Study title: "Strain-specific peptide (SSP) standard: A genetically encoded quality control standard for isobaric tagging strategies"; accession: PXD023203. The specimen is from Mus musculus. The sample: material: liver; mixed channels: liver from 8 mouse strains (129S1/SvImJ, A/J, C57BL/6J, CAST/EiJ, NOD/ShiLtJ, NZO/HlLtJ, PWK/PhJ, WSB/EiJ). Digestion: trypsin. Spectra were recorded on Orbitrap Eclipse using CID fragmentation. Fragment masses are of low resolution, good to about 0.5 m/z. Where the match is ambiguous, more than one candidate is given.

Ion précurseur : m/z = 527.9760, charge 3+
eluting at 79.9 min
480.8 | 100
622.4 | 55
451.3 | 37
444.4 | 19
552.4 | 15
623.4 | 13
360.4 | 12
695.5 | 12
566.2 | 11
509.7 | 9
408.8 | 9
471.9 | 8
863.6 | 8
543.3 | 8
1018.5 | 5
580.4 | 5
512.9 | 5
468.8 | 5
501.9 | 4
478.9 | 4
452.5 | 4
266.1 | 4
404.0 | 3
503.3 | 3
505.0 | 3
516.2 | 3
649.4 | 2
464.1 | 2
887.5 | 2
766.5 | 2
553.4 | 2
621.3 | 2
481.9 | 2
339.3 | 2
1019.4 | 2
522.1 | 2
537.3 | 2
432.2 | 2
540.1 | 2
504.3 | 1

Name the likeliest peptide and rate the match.
[TMTpro]-GFLPPAS[Formyl]EK[TMTpro], probable

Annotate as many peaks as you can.
360.4 (b(4) 2+); 408.8 (b(5) 2+); 444.4 (b(6) 2+); 451.3 (y(1)); 452.5 (y(1) 13C); 471.9 (y(6)-H2O 2+); 480.8 (y(6) 2+); 501.9 (b(7) 2+); 566.2 (b(8) 2+); 580.4 (y(2)); 622.4 (b(3)); 623.4 (b(3) 13C); 695.5 (y(3)); 766.5 (y(4)); 863.6 (y(5)); 887.5 (b(6))

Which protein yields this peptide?
Betaine--homocysteine S-methyltransferase 1 (Bhmt, O35490), residues 319 to 327 (shared; other genes: 1).

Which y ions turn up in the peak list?
y1, y2, y3, y4, y5 and y6.

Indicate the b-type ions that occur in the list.
b3, b4, b5, b6, b7 and b8.

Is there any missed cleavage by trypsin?
No site was missed.